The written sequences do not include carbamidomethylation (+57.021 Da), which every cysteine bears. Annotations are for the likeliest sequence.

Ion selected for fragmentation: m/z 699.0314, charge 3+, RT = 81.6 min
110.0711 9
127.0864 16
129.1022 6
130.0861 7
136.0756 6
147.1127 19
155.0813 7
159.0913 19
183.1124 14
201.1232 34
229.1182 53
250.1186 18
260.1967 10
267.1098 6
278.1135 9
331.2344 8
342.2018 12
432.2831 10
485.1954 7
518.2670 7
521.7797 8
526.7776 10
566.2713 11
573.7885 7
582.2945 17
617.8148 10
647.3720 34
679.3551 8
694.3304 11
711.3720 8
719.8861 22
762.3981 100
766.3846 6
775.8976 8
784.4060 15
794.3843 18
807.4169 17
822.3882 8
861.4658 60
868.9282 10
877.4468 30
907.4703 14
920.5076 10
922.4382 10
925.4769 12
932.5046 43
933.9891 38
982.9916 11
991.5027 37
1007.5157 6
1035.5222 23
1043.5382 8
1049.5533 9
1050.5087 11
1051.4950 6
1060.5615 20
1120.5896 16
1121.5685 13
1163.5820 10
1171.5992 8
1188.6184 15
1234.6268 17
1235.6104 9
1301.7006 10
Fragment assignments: imm. H at 110.0711 | y1-H2O at 129.1022 | y1-NH3 at 130.0861 | y1 at 147.1127 | imm. W at 159.0913 | a2 at 201.1232 | b2 at 229.1182 | y2 at 260.1967 | int(EH) at 267.1098 | y3 at 331.2344 | b3 at 342.2018 | y4 at 432.2831 | b8(2+) at 518.2670 | y10-H2O(2+) at 521.7797 | int(LWEH) at 566.2713 | b9(2+) at 582.2945 | b10(2+) at 617.8148 | y6 at 647.3720 | y13-NH3(2+) at 711.3720 | y13(2+) at 719.8861 | y7 at 762.3981 | a6 at 766.3846 | y14-NH3(2+) at 775.8976 | y14(2+) at 784.4060 | b6 at 794.3843 | y8 at 861.4658 | y15-NH3(2+) at 868.9282 | y15(2+) at 877.4468 | b7 at 907.4703 | y16-NH3(2+) at 925.4769 | y9 at 932.5046 | y16(2+) at 933.9891 | y17-NH3(2+) at 982.9916 | y17(2+) at 991.5027 | b8 at 1035.5222 | y10-NH3 at 1043.5382 | y10 at 1060.5615 | b9 at 1163.5820 | y11-NH3 at 1171.5992 | y11 at 1188.6184 | b10 at 1234.6268 | y12 at 1301.7006
Peptide matches:
  LDLWEHLQQAVDSQTAIK [confident]
Modifications: none
Molecular formula: C93H147N25O30
Calculated monoisotopic mass: 2094.0746 Da
Error: -1.0 ppm
Matched intensity: 78%
Bond coverage: 16 of 17
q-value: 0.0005
Protein: Aminopeptidase N (Anpep, P15684)
Position in protein: 514-531
Observed mass: 2094.072 Da
Termini: one end was not made by the enzyme

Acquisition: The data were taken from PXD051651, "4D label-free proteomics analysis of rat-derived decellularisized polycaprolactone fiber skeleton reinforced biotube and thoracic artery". The sample analysed here came from Rattus norvegicus. Experimental condition: material: decellularized polycaprolactone fiber reinforced biotube. Proteolysis was carried out with trypsin. For these measurements the instrument was Orbitrap Fusion and fragmentation was done by HCD.